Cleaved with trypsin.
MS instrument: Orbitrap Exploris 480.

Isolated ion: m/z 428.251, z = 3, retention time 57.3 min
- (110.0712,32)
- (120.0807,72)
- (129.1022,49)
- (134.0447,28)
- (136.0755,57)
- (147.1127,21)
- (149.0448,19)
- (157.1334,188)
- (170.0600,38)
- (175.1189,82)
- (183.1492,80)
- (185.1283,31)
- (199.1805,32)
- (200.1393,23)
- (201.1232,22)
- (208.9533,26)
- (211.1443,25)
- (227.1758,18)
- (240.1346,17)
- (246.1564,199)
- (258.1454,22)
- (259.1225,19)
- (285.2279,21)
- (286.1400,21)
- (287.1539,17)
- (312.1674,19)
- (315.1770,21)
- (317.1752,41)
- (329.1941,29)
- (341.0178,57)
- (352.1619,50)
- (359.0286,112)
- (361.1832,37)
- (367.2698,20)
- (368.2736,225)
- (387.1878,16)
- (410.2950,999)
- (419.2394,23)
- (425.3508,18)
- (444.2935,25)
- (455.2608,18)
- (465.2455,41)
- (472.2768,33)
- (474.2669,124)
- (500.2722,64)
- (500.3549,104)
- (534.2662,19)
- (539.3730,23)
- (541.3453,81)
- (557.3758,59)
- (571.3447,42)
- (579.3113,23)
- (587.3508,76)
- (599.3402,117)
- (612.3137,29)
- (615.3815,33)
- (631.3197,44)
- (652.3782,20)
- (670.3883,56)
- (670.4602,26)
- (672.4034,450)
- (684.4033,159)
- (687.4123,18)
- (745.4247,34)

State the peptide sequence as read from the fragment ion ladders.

Precursor m/z = 428.251, charge = 3+, neutral mass = 1281.731 Da.

From the C-terminus, the y series, with water plus one proton (19.018) as its origin:
y1 175.1189: +156.1011 = R
y2 246.1564: +71.0375 = A
y3 361.1832: +115.0268 = D
y4 474.2669: +113.0837 = L/I
y5 587.3508: +113.0839 = L/I
y6 684.4033: +97.0525 = P
Spacing between the final y ion and MH+: 598.34 = an unread stretch

The b series goes from the N-terminus, and its starting value is a proton (1.007):
b2 258.1454: +257.1381 = a gap (could be E + K, or R + T, in either order)
b3 387.1878: +129.0424 = E
b4 500.2722: +113.0844 = L/I
b5 599.3402: +99.0680 = V

Partial sequence: (257.1381 Da)ELVPLLDAR. I and L are not distinguished.

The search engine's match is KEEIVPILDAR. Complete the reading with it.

257.1381 = KE (calculated 257.138)
Peptide mass: 1281.729 Da (calculated).

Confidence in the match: 99%
Fragment assignments: 246.1564 [y(2)], 684.4033 [y(6)], 474.2669 [y(4)], 599.3402 [b(5)], 175.1189 [y(1)], 587.3508 [y(5)], 500.2722 [b(4)], 571.3447 [a(5)], 361.1832 [y(3)], 472.2768 [a(4)], 258.1454 [b(2)], 240.1346 [b(2)-H2O], 387.1878 [b(3)]